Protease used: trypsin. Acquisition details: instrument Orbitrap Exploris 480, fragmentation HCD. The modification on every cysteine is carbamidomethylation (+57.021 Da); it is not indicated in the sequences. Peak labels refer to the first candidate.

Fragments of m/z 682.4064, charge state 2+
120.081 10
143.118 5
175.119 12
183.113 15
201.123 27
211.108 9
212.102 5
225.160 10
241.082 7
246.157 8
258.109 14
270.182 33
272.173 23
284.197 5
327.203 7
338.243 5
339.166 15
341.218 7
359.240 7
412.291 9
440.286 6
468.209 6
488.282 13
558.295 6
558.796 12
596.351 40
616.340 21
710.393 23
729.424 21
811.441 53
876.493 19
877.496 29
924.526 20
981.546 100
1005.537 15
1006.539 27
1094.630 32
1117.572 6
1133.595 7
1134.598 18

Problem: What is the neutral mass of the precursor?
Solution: Using (m/z − 1.00728) × 2, the mass is 1362.798 Da.

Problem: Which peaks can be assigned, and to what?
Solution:
175.119,y1
272.173,y2
596.351,y5
710.393,y6
811.441,y7
924.526,y8
981.546,y9
1094.630,y10
270.182,b3
440.286,b5
412.291,a5
212.102,int. NP
284.197,int. GIL
341.218,int. GILG

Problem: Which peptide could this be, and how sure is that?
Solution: VGILGLTNPNIPR
P(correct): 0.99
Likely co-fragmented peptide: EVQEFLQEIAR [z=2] - y2 246.157, y3 359.240, y4 488.282, y5 616.340, y6 729.424, y7 876.493, y8 1005.537, y9 1133.595